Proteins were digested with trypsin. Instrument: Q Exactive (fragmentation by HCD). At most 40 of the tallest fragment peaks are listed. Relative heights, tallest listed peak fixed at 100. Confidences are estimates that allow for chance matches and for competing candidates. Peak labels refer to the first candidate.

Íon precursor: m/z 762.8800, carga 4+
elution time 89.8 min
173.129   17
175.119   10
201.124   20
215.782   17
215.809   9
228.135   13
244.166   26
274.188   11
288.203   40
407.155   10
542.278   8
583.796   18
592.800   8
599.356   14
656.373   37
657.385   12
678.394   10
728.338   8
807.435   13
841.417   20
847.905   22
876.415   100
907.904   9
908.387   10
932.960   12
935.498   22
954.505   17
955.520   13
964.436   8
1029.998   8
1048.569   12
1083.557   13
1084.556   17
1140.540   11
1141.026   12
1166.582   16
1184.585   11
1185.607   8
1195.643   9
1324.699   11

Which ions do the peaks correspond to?
175.119  y(1) +R
288.203  y(2) +L
599.356  y(5) +PVD
656.373  y(6) +G
955.520  y(9) +N[Deamidated]AI
1084.556  y(10) +E
847.905  y(16)^2+
876.415  y(17)^2+ +G
932.960  y(18)^2+ +L
228.135  b(2) +VQ
728.338  b(6)
841.417  b(7) +L
954.505  b(8) +L
1083.557  b(9) +E
542.278  b(9)^2+
1184.585  b(10) +T
592.800  b(10)^2+
1140.540  b(21)^2+
1166.582  b(10)-H2O
583.796  b(10)-H2O^2+

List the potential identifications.
VQEYHALLETLGGAEESHEN[Deamidated]AIGPVDLR
Assignment confidence: 0.95

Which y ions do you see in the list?
y1, y2, y5, y6, y9, y10, y16, y17 and y18.

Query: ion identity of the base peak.
Assignment for m/z 876.415: y(17)^2+, i.e. the last 17 residues (GGAEESHENAIGPVDLR), charge 2+.

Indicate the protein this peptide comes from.
LDL receptor related protein associated protein 1 (LRPAP1, A0A3Q1MD85), residues 193 to 220.

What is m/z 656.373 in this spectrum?
The peak at m/z 656.373 belongs to y(6), i.e. the last 6 residues (GPVDLR), charge 1+.